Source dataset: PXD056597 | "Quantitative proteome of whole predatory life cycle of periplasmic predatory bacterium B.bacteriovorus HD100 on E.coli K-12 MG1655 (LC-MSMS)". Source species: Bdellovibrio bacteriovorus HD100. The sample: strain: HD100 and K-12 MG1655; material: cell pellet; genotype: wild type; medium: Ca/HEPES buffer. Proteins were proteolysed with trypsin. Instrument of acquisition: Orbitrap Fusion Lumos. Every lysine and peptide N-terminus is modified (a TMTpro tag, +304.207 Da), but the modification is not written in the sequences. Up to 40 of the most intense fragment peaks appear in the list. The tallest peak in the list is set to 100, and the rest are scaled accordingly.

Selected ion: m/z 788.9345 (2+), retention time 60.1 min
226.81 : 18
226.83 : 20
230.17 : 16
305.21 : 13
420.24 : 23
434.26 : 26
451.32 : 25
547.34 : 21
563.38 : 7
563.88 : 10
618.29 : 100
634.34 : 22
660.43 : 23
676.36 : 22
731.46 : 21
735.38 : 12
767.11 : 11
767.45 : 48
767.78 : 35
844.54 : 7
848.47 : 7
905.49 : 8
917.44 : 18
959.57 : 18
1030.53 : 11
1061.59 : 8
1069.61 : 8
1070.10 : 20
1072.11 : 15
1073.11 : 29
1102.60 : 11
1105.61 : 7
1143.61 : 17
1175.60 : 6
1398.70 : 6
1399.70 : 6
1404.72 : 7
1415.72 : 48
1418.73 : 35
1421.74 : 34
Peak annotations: 305.21 = whole tag; 434.26 = b1; 547.34 = b2; 618.29 = y6; 660.43 = b3; 731.46 = b4; 844.54 = b5; 917.44 = y9; 959.57 = b6; 1030.53 = y10; 1143.61 = y11
Rank 1: ELIAIDGSANNR (99%)
Molecular formula: C60[13C]7H114N18[15N]2O23; Calculated monoisotopic mass: 1575.8541 Da; Mass error: +0.2 ppm; Organism: Bdellovibrio bacteriovorus; Measured neutral mass: 1575.854 Da; Stretches of unproven order: G7-R12
Looks chimeric with: DVDTLGM(+15.99)ADIEKK (3+), giving 451.32 = y1; 634.34 = b3; 735.38 = b4; 848.47 = b5; 905.49 = b6